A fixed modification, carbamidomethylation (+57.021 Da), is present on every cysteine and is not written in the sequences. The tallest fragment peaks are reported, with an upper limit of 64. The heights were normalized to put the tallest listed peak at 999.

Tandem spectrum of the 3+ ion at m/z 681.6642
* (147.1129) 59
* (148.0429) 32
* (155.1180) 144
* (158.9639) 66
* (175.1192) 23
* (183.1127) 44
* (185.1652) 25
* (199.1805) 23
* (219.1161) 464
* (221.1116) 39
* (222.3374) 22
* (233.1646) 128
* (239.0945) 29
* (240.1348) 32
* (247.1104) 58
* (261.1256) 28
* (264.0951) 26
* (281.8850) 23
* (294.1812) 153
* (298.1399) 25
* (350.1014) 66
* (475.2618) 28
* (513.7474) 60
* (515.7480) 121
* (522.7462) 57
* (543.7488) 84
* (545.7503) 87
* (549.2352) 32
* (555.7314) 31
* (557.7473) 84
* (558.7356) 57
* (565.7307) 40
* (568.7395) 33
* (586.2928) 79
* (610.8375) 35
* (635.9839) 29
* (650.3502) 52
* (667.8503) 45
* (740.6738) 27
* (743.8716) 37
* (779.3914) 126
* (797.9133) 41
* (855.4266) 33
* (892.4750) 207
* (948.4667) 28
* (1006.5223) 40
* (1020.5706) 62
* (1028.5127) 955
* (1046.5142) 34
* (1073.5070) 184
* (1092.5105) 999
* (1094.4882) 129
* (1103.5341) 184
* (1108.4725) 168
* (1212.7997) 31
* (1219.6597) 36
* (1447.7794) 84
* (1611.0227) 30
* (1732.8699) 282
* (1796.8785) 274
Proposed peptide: M[Oxidation]VSDM[Oxidation]LDAQKLELNEFK
How sure: 99%
PTMs: oxidation on M1 and oxidation on M5 | Theoretical neutral mass: 2041.9700 Da | Mass error: +0.4 ppm | Bonds covered: 13 of 16 | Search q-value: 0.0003 | Source protein: histidine kinase (NVIE_026350, A0A060HK76) | Protein positions: 601-617 | Order not fixed by the main ion series: A8-Q9, L13-E15
Marked peaks: a(2) 219.1161, y(15)-CH4SO 1732.8699, y(15) 1796.8785, y(7) 892.4750, y(2) 294.1812, y(6) 779.3914, y(12) 1447.7794, internal SDM[Oxidation] 350.1014, y(8) 1020.5706, y(1) 147.1129, b(2) 247.1104, y(5) 650.3502, y(11)^2 667.8503, b(2)-CH4SO 183.1127, y(13)^2 797.9133, y(10) 1219.6597, y(14)^2 855.4266, y(16)^2 948.4667

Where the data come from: Sample organism: Nitrososphaera viennensis EN76. Sample conditions: strain: EN76; material: membrane fraction; medium: freshwater medium with ammonium chloride and pyruvate; setting: continuous bioreactor culture; extract: n-dodecyl-beta-D-maltoside solubilised membrane proteins, gel bands. Proteolysis: trypsin. The instrument in this experiment was Q Exactive HF. Fragment peaks have been charge-reduced to 1+ wherever their charge could be determined.